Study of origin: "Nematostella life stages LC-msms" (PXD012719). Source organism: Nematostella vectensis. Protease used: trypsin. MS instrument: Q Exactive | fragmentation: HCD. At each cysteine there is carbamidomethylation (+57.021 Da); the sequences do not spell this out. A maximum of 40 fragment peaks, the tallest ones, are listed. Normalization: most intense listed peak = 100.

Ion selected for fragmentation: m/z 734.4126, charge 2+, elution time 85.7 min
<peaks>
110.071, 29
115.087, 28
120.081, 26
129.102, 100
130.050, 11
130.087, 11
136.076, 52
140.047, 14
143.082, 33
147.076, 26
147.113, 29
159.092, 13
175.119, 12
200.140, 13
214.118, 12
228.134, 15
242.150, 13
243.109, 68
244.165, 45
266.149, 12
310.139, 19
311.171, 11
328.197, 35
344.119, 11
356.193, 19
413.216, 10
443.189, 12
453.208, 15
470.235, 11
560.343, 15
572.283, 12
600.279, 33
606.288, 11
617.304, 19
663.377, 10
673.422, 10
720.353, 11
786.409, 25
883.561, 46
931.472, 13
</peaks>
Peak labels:
115.087 a1
129.102 y1-H2O
130.087 y1-NH3
143.082 b1
147.113 y1
242.150 b2
328.197 a3
344.119 internal NND
356.193 b3
443.189 internal VNND
453.208 b4-NH3
470.235 b4
560.343 y5
663.377 y12 2+
673.422 y6
883.561 y8
Proposed peptide: [Carbamyl]-VVNNDPIIGDKLK - fairly confident
Chemical formula: C64H110N18O21
Calculated monoisotopic mass: 1466.8093 Da
Precursor mass error: +0.9 ppm
Matched intensity: 44%
Backbone bonds with an ion: 8 of 12
Source protein: Alpha-1,4 glucan phosphorylase (NEMVEDRAFT_v1g246875, A7SR65)
Taxon: Nematostella vectensis
Measured neutral mass: 1466.811 Da